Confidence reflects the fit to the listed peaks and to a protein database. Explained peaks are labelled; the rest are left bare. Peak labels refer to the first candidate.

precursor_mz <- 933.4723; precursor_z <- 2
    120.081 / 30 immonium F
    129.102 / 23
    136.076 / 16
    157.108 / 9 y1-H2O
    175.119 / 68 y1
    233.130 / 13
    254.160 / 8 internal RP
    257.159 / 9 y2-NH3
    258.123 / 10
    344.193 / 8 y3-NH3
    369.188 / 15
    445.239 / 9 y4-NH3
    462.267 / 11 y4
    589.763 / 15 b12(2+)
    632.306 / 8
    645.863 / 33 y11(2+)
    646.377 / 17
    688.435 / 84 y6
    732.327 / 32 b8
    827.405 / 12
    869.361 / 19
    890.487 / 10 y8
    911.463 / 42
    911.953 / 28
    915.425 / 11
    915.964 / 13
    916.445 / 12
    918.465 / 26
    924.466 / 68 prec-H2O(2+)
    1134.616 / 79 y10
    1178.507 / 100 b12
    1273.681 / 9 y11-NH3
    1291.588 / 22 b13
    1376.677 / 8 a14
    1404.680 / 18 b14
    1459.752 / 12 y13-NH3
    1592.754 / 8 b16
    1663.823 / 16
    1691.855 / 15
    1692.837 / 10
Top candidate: SGGSTGERPFSDIITSVR
Conf.: 0.90
Competing matches: none close
PTMs: none
Formula: C78H128N24O29
Monoisotopic mass: 1864.9279 Da
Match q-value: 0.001
Neutral mass: 1864.930 Da
Residues whose order the peaks leave open: S1-E7, P9-F10, S11-D12, T15-S16

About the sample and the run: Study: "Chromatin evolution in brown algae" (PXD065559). Sample details: organism: Undaria pinnatifida; medium: Provasoli enriched seawater; extract: acid-extracted histones, in-gel trypsin digest; method: Orbitrap Astral, data-dependent acquisition. The protein sample was treated with trypsin for digestion. Fragmentation technique: HCD.